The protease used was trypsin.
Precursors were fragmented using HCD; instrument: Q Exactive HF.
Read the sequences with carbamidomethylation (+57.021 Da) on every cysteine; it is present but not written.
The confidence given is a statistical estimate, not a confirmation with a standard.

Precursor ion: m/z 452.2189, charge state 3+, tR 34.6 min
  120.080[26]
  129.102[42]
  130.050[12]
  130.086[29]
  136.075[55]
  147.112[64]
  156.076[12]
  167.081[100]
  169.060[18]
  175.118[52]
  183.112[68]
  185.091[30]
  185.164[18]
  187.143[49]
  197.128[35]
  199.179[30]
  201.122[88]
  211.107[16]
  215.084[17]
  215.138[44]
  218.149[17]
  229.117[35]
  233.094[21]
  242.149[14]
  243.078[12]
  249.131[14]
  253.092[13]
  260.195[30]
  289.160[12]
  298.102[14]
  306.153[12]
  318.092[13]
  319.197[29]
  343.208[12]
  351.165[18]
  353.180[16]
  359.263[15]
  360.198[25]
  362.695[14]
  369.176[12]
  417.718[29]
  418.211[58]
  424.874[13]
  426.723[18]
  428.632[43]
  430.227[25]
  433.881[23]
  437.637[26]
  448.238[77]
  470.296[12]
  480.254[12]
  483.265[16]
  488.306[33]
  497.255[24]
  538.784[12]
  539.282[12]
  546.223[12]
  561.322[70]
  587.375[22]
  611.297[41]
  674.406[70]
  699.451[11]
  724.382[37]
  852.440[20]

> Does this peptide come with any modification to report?
No reportable modification.

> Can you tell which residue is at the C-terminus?
R, arginine.

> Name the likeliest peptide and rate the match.
EMEIQLNHANR
Estimated probability: 99%

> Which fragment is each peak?
175.118 = y1 | 233.094 = a2 | 243.078 = b2-H2O | 249.131 = y4^2 | 289.160 = y2 | 306.153 = y5^2 | 360.198 = y3 | 362.695 = y6^2 | 418.211 = y7-NH3^2 | 426.723 = y7^2 | 483.265 = y8^2 | 497.255 = y4 | 538.784 = y9-H2O^2 | 539.282 = y9-H2O^2 isotope | 611.297 = y5 | 724.382 = y6 | 852.440 = y7

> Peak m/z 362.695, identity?
m/z 362.695 is due to y6^2, that is, the last 6 residues (LNHANR), charge 2+.

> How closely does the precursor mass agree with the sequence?
Error -8.2 ppm vs. calculated m/z 452.2226.

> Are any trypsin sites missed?
No site was missed.

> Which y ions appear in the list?
y1, y2, y3, y4, y5, y6, y7 and y8.